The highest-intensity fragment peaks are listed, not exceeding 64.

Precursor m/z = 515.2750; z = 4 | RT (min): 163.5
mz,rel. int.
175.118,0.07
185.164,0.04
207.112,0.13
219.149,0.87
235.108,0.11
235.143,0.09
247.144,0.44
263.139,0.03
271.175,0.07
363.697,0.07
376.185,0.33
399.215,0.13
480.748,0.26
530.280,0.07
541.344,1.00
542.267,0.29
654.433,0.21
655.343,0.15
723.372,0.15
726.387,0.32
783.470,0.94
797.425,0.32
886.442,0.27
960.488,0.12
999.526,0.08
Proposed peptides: {"GVLHTTGGYLVYAALTHER": 0.99}
Chemical formula: C93H144N26O27 | Matched intensity: 33% | Organism: Pseudomonas putida
Fragment assignments: 175.118 [y1] | 542.267 [y4] | 726.387 [y6] | 363.697 [y6(2+)] | 797.425 [y7] | 399.215 [y7(2+)] | 960.488 [y8] | 480.748 [y8(2+)] | 530.280 [y9(2+)] | 723.372 [b8] | 886.442 [b9] | 999.526 [b10]

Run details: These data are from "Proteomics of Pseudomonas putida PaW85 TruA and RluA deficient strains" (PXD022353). The sample was obtained from Pseudomonas putida KT2440. Peptides were generated by digestion with trypsin. Acquisition instrument: LTQ Orbitrap XL.